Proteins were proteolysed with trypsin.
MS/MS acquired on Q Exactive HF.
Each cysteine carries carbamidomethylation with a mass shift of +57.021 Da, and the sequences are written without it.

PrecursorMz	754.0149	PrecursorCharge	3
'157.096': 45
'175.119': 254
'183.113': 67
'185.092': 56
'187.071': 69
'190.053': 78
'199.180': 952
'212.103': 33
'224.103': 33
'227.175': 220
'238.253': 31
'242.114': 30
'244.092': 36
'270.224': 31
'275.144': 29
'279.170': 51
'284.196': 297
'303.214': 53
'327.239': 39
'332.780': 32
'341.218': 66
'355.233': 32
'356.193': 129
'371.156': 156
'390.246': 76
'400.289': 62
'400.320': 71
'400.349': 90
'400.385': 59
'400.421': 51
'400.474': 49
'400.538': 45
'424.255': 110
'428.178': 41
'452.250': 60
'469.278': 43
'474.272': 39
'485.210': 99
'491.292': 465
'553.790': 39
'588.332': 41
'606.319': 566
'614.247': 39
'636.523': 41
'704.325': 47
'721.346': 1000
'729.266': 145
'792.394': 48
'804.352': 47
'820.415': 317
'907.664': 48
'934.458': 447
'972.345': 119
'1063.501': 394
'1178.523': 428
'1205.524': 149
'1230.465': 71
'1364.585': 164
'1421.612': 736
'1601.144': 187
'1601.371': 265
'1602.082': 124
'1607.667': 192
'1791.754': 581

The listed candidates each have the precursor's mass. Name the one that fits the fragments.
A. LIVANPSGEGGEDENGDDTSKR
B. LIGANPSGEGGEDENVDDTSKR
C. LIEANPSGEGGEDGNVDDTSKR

Result: B, LIGANPSGEGGEDENVDDTSKR. Series b and y, matched ions: 7 for A, 18 for B and 9 for C.

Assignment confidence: 0.99
Annotation: 157.096 -> internal-PS-28, 175.119 -> y1, 185.092 -> internal-PS, 187.071 -> internal-GE, 199.180 -> a2, 212.103 -> internal-NP, 224.103 -> internal-PSG-18, 227.175 -> b2, 242.114 -> internal-PSG, 244.092 -> internal-EN, 284.196 -> b3, 303.214 -> y2, 327.239 -> a4, 355.233 -> b4, 356.193 -> internal-IGAN, 371.156 -> internal-PSGE, 390.246 -> y3, 428.178 -> internal-PSGEG, 452.250 -> b5-17, 469.278 -> b5, 491.292 -> y4, 606.319 -> y5, 704.325 -> y6-17, 721.346 -> y6, 820.415 -> y7, 934.458 -> y8, 1063.501 -> y9, 1178.523 -> y10, 1364.585 -> y12, 1421.612 -> y13, 1607.667 -> y15, 1791.754 -> y17